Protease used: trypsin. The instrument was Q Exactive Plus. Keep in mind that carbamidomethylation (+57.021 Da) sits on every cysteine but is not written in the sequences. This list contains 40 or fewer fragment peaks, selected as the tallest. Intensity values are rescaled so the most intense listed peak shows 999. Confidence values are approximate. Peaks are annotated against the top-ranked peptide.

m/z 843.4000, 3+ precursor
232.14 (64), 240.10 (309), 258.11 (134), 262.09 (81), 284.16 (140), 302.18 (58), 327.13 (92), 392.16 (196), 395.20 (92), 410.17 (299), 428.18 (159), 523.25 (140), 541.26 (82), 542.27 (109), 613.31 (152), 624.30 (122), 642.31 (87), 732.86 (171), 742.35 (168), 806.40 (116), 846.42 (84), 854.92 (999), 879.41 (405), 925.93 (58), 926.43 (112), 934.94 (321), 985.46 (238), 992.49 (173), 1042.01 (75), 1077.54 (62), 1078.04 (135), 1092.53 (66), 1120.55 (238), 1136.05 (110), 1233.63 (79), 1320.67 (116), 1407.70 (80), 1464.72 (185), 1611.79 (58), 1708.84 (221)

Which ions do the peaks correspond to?
y2 at 232.14; b2-H2O at 240.10; b2 at 258.11; internal-TC at 262.09; b3-H2O at 327.13; y3 at 395.20; b4-H2O at 428.18; b5-H2O at 541.26; y4 at 542.27; y5 at 613.31; b6-H2O at 642.31; y13 2+ at 732.86; y6 at 742.35; y14 2+ at 806.40; y15-NH3 2+ at 846.42; y15 2+ at 854.92; y7 at 879.41; y16-H2O 2+ at 925.93; y16-NH3 2+ at 926.43; y16 2+ at 934.94; y17 2+ at 985.46; y8 at 992.49; y18 2+ at 1042.01; y19 2+ at 1092.53; y9 at 1120.55; y20 2+ at 1136.05; y10 at 1233.63; y11 at 1320.67; y12 at 1407.70; y13 at 1464.72; y14 at 1611.79; y15 at 1708.84

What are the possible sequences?
EQSTLTCPFGSSIQIHEAFYGR (prob. 99%)

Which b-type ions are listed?
b2.